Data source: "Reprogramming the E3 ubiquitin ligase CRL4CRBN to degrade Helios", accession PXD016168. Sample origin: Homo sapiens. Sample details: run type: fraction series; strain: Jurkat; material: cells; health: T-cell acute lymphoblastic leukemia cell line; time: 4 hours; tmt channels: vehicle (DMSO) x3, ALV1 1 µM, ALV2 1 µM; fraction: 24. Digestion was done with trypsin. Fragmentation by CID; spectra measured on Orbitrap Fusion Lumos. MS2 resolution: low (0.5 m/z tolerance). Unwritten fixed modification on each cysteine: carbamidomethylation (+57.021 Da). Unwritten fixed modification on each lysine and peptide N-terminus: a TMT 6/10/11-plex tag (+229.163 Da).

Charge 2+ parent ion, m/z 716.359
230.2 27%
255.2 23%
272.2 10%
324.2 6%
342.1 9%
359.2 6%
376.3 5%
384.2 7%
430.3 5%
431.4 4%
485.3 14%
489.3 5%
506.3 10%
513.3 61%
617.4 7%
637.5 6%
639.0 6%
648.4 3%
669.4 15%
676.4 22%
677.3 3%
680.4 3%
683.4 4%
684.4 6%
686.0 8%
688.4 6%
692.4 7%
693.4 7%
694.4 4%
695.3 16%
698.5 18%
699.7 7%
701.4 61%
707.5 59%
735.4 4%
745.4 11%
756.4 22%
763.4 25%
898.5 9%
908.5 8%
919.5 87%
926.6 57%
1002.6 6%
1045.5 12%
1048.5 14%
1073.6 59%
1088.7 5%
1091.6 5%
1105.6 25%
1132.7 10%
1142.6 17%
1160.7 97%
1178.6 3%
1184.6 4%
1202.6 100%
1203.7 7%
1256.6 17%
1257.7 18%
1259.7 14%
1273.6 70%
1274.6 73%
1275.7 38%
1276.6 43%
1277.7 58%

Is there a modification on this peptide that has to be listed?
No, none to report.

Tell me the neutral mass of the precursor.
Applying (m/z − 1.00728) × 2 yields 1430.703 Da.

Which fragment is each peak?
y2 +PR (272.2), y3 +S (359.2), y4 +F (506.3), y5 +Y (669.4), y6 +S (756.4), y7 +Y (919.5), y8 +E (1048.5), y9 +G (1105.6), b2 +PG (384.2), b3 +E (513.3), b4 +Y (676.4), b5 +S (763.4), b6 +Y (926.6), b7 +F (1073.6), b8 +S (1160.7), b9 +P (1257.7), y2-NH3 (255.2), y4-NH3 (489.3), b5-H2O (745.4), b6-H2O (908.5), b8-H2O (1142.6), a3 (485.3), a4 (648.4), a5 (735.4), a6 (898.5), a7 (1045.5), prec-H2O 2+ (707.5), b4 isotope (677.3)

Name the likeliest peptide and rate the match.
PGEYSYFSPR (0.99)

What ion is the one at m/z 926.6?
m/z 926.6 corresponds to b6, i.e. the first 6 residues (PGEYSY), charge 1+.

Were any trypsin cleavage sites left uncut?
Zero missed sites.